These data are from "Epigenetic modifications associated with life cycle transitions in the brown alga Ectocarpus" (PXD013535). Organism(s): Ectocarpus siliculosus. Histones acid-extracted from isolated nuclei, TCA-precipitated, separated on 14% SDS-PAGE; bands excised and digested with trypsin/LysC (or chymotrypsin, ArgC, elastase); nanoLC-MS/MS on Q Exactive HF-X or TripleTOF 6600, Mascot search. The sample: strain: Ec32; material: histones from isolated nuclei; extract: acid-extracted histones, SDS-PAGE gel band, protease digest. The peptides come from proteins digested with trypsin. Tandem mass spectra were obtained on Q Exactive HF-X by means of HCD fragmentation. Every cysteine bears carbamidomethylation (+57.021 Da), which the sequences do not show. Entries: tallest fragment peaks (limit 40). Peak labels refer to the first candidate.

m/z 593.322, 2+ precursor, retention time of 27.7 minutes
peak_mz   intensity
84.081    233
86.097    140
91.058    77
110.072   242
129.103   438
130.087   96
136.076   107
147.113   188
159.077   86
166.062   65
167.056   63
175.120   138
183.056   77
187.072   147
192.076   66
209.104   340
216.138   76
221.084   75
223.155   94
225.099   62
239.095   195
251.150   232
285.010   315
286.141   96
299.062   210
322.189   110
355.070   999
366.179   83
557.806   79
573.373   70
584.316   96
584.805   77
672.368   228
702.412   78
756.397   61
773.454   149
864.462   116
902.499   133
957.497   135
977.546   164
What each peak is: 147.113 y1+; 864.462 y7+; 977.546 y8+; 557.806 y9++; 209.104 b2+; 322.189 b3+; 129.103 y1-H2O+; 130.087 y1-NH3+; 584.316 p-H2O++; 286.141 internal-GEV; 84.081 K-NH3 immonium; 86.097 L/I immonium; 110.072 H immonium
Proposed peptides:
- AHLEFGEVRK - fairly confident, 90%
Modified residues: none | Intensity explained: 36% | Protein: Ferredoxin thioredoxin reductase alpha chain domain-containing protein (Esi_0021_0098, D7FQX7) | Observed mass: 1184.629 Da | Residues whose order the peaks leave open: E4-R9